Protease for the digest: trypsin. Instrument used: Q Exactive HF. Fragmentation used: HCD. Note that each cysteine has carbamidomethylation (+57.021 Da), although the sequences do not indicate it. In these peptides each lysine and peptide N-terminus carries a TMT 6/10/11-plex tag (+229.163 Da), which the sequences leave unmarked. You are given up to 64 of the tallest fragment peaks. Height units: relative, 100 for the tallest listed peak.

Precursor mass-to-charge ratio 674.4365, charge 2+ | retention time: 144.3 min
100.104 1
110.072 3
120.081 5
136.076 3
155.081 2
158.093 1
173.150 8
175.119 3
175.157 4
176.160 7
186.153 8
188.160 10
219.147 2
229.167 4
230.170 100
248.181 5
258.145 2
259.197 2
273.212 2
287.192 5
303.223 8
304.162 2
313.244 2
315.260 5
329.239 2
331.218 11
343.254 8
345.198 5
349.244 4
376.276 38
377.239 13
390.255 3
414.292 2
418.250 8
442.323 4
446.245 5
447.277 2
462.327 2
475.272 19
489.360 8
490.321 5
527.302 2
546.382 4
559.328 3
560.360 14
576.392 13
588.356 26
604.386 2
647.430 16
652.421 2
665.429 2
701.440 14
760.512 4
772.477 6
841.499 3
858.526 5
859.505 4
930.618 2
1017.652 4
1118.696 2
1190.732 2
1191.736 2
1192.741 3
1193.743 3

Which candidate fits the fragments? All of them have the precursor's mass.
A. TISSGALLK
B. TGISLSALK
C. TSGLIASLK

C

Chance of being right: 99%
Explained peaks: 230.170: intact tag; 376.276: y(1); 588.356: b(4); 475.272: b(3); 647.430: y(4); 701.440: b(5); 560.360: a(4); 576.392: y(3); 331.218: b(1); 489.360: y(2); 303.223: a(1); 418.250: b(2); 772.477: b(6); 760.512: y(5); 859.505: b(7); 1017.652: y(8); 390.255: a(2); 841.499: b(7)-H2O; 930.618: y(7); 258.145: internal SGL; 665.429: precursor-H2O(2+); 447.277: a(3)